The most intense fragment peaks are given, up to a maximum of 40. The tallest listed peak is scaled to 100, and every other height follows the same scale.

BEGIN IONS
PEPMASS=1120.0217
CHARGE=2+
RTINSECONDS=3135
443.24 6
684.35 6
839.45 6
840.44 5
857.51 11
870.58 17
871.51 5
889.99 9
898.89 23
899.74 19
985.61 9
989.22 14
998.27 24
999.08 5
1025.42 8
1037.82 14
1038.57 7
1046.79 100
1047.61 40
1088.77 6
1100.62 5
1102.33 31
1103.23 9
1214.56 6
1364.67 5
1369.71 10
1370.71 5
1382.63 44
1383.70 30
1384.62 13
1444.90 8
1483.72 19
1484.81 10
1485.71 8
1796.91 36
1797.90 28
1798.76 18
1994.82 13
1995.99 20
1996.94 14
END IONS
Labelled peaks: 443.24 is b(4) | 684.35 is y(6) | 839.45 is b(8)-18 | 857.51 is b(8) | 870.58 is y(7) | 871.51 is y(7) 13C | 889.99 is y(16)-18(2+) | 898.89 is y(16)(2+) | 985.61 is y(8) | 989.22 is y(18)-18(2+) | 998.27 is y(18)(2+) | 1025.42 is b(10) | 1037.82 is y(19)-18(2+) | 1046.79 is y(19)(2+) | 1214.56 is y(10) | 1364.67 is y(12)-18 | 1369.71 is b(13) | 1370.71 is b(13) 13C | 1382.63 is y(12) | 1383.70 is y(12) 13C | 1483.72 is y(13) | 1484.81 is y(13) 13C | 1796.91 is y(16) | 1797.90 is y(16) 13C | 1994.82 is y(18) | 1995.99 is y(18) 13C
Best hit: FPPTPSETPATQDWMAYTAK - 0.90
Mods: none
Molecular formula: C102H147N23O32S
Calculated monoisotopic mass: 2238.0303 Da
Error: -0.7 ppm
Matched intensity: 72%
Bond coverage: 9 of 19
Protein match: LysM domain-containing protein (Tb05.45E22.300, Q57Z45)
Protein's organism: Trypanosoma brucei
Residues the ladder does not order: P3-T4, P5-E7, P9-A10, T11-Q12, M15-K20

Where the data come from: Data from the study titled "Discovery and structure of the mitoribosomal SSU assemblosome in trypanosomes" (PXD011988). The analysed material came from Trypanosoma brucei brucei TREU927. The sample: strain: TREU927; material: affinity-purified mitoribosomal small subunit assembly intermediate. The sample was digested using trypsin. Instrument for these spectra: LTQ Orbitrap Elite. Expect fragment mass errors of up to 0.5 m/z.